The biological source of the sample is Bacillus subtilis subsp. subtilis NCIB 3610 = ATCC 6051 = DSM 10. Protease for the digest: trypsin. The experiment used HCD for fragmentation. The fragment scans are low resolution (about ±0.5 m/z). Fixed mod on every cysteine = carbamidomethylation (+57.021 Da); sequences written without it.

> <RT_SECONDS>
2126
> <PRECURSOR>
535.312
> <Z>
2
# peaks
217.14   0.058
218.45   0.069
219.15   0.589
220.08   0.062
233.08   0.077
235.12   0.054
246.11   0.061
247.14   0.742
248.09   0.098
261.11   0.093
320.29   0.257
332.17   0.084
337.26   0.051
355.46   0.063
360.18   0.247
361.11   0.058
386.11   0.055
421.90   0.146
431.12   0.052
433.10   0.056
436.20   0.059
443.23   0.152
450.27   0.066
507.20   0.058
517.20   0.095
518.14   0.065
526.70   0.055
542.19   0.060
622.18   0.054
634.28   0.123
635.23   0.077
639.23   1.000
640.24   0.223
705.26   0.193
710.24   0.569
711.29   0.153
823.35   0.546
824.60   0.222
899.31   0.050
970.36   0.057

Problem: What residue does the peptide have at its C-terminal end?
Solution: Residue: arginine (R).

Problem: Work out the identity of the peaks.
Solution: 639.23 y7+ | 247.14 b2+ | 219.15 a2+ | 710.24 y8+ | 823.35 y9+ | 320.29 y7++ | 360.18 b3+ | 640.24 y7+ iso1 | 711.29 y8+ iso1 | 443.23 y5+ | 332.17 a3+ | 542.19 y6+ | 361.11 b3+ iso1 | 970.36 y10+ | 386.11 y4+ | 622.18 y7-NH3+ | 431.12 b4+

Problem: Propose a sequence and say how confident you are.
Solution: VFIAPVGGGPR
Confidence: 0.99

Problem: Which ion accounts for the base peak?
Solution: m/z 639.23 is labelled y7+, which refers to the last 7 residues (PVGGGPR), charge 1+.

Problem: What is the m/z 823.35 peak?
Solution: The peak at m/z 823.35 is the ion y9+, which here means the last 9 residues (IAPVGGGPR), charge 1+.

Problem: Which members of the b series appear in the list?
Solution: b2, b3 and b4.